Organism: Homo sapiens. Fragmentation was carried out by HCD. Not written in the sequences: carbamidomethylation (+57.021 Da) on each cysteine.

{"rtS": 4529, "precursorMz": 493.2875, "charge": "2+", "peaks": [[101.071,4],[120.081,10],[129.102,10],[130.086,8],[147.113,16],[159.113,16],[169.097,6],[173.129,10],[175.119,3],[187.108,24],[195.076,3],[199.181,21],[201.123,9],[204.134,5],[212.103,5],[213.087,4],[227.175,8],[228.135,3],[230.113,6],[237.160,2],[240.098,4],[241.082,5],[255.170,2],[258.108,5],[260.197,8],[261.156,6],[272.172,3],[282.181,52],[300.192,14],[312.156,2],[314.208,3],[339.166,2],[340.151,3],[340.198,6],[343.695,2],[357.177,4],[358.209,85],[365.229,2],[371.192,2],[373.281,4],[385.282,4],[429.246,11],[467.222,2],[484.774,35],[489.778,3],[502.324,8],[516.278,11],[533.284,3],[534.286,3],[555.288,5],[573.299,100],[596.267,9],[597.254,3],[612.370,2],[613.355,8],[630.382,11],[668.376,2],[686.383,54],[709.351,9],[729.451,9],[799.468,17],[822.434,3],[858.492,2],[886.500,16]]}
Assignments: 147.113 -> y(1), 204.134 -> y(2), 261.156 -> y(3), 358.209 -> y(4), 429.246 -> y(5), 516.278 -> y(6), 573.299 -> y(7), 686.383 -> y(8), 343.695 -> y(8)^2, 799.468 -> y(9), 886.500 -> y(10), 187.108 -> b(2), 300.192 -> b(3), 129.102 -> y(1)-H2O, 130.086 -> y(1)-NH3, 340.198 -> y(4)-H2O, 555.288 -> y(7)-H2O, 668.376 -> y(8)-H2O, 169.097 -> b(2)-H2O, 282.181 -> b(3)-H2O, 159.113 -> a(2), 484.774 -> precursor-NH3^2, 173.129 -> int. SL-CO, 199.181 -> int. LL-CO, 201.123 -> int. SL, 212.103 -> int. PGG, 227.175 -> int. LL, 314.208 -> int. SLL
Match: VSLLGSAPGGK 99%
Mods: none
Chemical formula: C43H76N12O14
Intensity explained: 78%
Cleavages seen: 10 of 10
Protein: Aldehyde oxidase (AOX1, Q06278)
Location: 501-511
Measured neutral mass: 984.560 Da
Order not shown by the fragments: none